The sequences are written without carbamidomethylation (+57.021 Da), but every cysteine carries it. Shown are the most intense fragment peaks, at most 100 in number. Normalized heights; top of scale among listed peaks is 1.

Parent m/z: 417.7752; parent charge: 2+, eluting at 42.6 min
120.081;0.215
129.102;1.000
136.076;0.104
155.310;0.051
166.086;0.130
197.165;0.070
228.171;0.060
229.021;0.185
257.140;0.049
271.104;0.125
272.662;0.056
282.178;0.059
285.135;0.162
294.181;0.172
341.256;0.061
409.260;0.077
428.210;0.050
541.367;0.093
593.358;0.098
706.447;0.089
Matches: {"KLVTVKF": "98%"}
Modified residues: none | Chemical formula: C41H71N9O9 | Calculated monoisotopic mass: 833.5375 Da | Precursor error: -1.9 ppm | Backbone bonds with an ion: 5 of 6 | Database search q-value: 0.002 | Measured neutral mass: 833.536 Da | Residues the ladder does not order: T4-V5
Interpreted peaks: 120.08 is immonium F | 166.09 is y1 | 294.18 is y2 | 341.26 is b3 | 409.26 is p-NH3++ | 541.37 is b5 | 593.36 is y5 | 706.45 is y6

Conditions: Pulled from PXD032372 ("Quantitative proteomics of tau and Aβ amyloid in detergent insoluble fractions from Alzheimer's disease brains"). The sample material stems from Homo sapiens. The sample: material: frontal cortex; clinical group: Alzheimer's disease. Protease used: Lys-N. The mass spectrometer used was Orbitrap Eclipse, with HCD as the fragmentation method.